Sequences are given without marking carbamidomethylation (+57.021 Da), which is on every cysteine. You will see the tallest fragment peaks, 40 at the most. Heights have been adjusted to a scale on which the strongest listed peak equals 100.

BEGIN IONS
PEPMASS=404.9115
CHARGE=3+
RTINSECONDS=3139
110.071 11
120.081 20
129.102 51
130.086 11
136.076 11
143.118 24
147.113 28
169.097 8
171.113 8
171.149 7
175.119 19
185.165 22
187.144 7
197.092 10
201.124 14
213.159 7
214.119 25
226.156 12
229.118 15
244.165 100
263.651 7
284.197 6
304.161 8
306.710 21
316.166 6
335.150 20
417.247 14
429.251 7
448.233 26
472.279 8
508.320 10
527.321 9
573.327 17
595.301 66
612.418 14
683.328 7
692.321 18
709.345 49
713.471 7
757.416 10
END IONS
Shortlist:
#1 VLKDALTIDPK | 99%
Mods: none; Molecular formula: C55H97N13O17; Calculated monoisotopic mass: 1211.7125 Da; Error: +0.1 ppm; Backbone bonds with an ion: 6 of 10; Precursor neutral mass: 1211.713 Da
Annotated peaks: 129.102 (y1-H2O); 130.086 (y1-NH3); 147.113 (y1); 185.165 (a2); 213.159 (b2); 226.156 (y2-H2O); 244.165 (y2); 472.279 (y4); 527.321 (b5); 573.327 (y5)

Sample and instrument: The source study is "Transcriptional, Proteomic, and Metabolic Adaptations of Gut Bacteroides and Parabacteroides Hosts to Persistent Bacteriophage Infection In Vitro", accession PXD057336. Proteolysis was carried out with trypsin. MS2 spectra: HCD, acquired on Orbitrap Exploris 480.